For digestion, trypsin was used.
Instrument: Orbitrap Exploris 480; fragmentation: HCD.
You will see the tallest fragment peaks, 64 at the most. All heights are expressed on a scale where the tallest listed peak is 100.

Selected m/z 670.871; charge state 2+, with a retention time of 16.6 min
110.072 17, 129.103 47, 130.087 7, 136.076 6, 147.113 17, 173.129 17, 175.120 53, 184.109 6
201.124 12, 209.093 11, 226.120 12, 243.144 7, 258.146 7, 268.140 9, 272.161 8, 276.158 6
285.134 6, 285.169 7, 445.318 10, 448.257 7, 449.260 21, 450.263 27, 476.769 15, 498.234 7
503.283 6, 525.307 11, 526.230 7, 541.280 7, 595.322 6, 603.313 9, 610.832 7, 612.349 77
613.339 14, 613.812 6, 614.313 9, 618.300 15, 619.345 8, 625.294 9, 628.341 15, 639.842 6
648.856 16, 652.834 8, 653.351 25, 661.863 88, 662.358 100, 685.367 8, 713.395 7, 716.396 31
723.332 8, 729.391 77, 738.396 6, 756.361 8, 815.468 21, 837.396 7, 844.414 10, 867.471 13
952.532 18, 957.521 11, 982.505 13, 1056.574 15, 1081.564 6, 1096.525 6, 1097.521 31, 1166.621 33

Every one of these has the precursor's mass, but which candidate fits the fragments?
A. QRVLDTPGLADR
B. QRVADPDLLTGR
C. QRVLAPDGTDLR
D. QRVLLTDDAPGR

QRVLDTPGLADR, listed as A.

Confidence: 99%
Fragment ions:
- y1+, 175.120
- b2-NH3+, 268.140
- b2+, 285.169
- b5-NH3+, 595.322
- b5+, 612.349
- y6+, 628.341
- p-H2O++, 661.863
- p-NH3++, 662.358
- b6+, 713.395
- y7+, 729.391
- y8+, 844.414
- b8+, 867.471
- y10+, 1056.574
- b11+, 1166.621